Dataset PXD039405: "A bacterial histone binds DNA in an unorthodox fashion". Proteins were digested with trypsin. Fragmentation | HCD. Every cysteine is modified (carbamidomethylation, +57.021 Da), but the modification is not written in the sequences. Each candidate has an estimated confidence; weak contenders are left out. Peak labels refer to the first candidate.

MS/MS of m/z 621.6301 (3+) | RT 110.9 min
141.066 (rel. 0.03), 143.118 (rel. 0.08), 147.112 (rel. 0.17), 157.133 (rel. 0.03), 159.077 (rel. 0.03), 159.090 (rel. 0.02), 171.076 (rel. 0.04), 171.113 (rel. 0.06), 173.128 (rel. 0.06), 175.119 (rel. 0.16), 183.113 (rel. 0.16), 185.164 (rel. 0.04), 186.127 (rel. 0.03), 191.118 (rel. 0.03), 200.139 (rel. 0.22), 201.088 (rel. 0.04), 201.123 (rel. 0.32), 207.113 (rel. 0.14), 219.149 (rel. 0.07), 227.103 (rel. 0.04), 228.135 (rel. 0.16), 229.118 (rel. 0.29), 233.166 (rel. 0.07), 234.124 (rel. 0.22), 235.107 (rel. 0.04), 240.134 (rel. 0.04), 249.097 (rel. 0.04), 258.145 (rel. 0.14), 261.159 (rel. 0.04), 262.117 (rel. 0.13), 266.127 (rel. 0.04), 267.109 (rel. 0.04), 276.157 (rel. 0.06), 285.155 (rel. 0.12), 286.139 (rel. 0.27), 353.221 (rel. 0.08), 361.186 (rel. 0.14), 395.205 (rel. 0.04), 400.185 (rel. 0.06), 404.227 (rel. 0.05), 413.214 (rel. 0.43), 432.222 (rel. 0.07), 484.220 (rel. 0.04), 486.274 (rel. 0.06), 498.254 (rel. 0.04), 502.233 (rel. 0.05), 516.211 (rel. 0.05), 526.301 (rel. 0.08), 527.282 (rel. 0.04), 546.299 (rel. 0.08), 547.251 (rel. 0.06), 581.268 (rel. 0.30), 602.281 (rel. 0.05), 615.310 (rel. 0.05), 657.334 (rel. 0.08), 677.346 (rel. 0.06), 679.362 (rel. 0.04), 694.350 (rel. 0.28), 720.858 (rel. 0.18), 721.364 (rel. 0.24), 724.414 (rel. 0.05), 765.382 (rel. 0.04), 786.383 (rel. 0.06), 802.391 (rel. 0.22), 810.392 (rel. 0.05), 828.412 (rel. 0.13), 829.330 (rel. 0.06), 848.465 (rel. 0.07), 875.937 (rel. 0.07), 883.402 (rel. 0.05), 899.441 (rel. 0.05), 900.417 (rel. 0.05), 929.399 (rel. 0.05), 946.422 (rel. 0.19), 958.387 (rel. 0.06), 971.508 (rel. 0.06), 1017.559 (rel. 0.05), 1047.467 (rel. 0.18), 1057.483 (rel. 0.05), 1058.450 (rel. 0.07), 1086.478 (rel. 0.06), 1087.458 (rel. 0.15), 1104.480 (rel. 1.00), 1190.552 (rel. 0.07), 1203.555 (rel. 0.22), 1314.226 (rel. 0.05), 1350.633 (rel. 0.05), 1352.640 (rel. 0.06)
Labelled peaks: 147.112 [y1 +K], 276.157 [y2 +E], 413.214 [y3 +H], 207.113 [y3²⁺], 526.301 [y4 +L], 657.334 [y5 +M], 786.383 [y6 +E], 946.422 [y7 +C], 1047.467 [y8 +T], 1104.480 [y9 +G], 1203.555 [y10 +V], 602.281 [y10²⁺], 1350.633 [y11 +F], 229.118 [b2 +ID], 286.139 [b3 +G], 395.205 [y3-H2O], 929.399 [y7-NH3], 1086.478 [y9-H2O], 1087.458 [y9-NH3], 201.123 [a2], 258.145 [a3], 141.066 [GT-H2O internal], 143.118 [GL-CO internal], 159.077 [GT internal], 171.113 [GL internal], 200.139 [LN-CO internal], 228.135 [LN internal], 234.124 [NF-CO internal], 249.097 [HE-H2O internal], 262.117 [NF internal], 267.109 [HE internal], 285.155 [GLN internal], 361.186 [NFV internal], 400.185 [DGLN internal], 432.222 [GLNF internal]
Leading candidate: IDGLNFVGTCEMLHEK (99%)
Calculated monoisotopic mass: 1861.8703 Da
Precursor mass error: -1.0 ppm
Matched intensity: 58%
Backbone bonds with an ion: 13 of 15
Protein: Uncharacterized protein (Bd2680, Q6MJT8)
Organism: Bdellovibrio bacteriovorus